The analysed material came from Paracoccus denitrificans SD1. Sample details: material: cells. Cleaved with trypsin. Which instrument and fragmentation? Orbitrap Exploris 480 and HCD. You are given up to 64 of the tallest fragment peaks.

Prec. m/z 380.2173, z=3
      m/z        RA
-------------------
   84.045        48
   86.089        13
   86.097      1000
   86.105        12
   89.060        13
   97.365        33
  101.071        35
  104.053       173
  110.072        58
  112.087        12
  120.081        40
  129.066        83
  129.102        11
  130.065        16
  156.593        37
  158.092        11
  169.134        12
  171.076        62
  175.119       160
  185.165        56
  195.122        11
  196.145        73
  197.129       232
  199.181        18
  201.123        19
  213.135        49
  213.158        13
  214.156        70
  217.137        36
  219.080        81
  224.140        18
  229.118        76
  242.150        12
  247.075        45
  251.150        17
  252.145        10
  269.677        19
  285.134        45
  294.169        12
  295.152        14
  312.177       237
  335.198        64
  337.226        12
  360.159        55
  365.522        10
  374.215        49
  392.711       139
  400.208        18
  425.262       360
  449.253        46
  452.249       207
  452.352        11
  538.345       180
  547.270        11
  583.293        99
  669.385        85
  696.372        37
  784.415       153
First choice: QIIDMLLHR
Est. probability: 99%
Chemical formula: C50H87N15O13S; Calculated monoisotopic mass: 1137.6328 Da; Matched intensity: 81%; Bond coverage: 7 of 8; Taxon: Paracoccus denitrificans; Residues whose order the peaks leave open: Q1-I2
Explained peaks: 175.119 y1, 312.177 y2, 156.593 y2^2, 425.262 y3, 213.135 y3^2, 538.345 y4, 269.677 y4^2, 669.385 y5, 335.198 y5^2, 784.415 y6, 392.711 y6^2, 449.253 y7^2, 242.150 b2, 158.092 y1-NH3, 294.169 y2-H2O, 295.152 y2-NH3, 224.140 b2-H2O, 337.226 b3-H2O, 452.249 b4-H2O, 583.293 b5-H2O, 696.372 b6-H2O, 101.071 a1, 214.156 a2, 374.215 parent-H2O^3, 201.123 int ID-CO, 219.080 int DM-CO, 229.118 int ID, 247.075 int DM, 251.150 int LH, 360.159 int IDM, 84.045 Imm-Q-NH3, 86.097 Imm-L/I, 104.053 Imm-M, 110.072 Imm-H, 112.087 Imm-R-NH3